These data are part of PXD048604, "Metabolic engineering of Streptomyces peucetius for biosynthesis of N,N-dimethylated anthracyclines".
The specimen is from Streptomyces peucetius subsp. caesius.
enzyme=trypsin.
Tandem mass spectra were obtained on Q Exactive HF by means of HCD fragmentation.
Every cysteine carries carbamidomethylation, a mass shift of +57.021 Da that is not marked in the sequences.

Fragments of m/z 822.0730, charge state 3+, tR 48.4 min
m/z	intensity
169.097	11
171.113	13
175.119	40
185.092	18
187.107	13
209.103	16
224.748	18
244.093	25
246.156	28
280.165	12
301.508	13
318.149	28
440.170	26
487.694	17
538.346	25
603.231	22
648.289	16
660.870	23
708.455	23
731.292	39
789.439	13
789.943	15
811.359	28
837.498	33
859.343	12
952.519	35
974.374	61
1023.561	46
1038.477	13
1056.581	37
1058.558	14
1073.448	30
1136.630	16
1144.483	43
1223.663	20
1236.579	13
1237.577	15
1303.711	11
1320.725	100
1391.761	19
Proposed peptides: {"HAACYQQDVAPSLADEGIHLIR": "very high"}
Modified residues: only the fixed ones | Formula: C106H166N32O34S | Calculated monoisotopic mass: 2463.1965 Da | Error: +0.3 ppm | Share of listed intensity explained: 72% | Bonds covered: 16 of 21 | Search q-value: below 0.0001 | Precursor neutral mass: 2463.197 Da | Order not fixed by the main ion series: H1-A2, A3-C4, G17-I18, H19-I21
Ions assigned: int. AP (169.10) | int. VA (171.11) | y1 (175.12) | int. PS (185.09) | b2 (209.10) | int. QD (244.09) | b4 (440.17) | b8++ (487.69) | y4 (538.35) | b5 (603.23) | y12++ (660.87) | y6 (708.46) | b6 (731.29) | y7 (837.50) | b7 (859.34) | y8 (952.52) | b8 (974.37) | y9 (1023.56) | b9 (1073.45) | y10 (1136.63) | b10 (1144.48) | y11 (1223.66) | y12-NH3 (1303.71) | y12 (1320.73) | y13 (1391.76)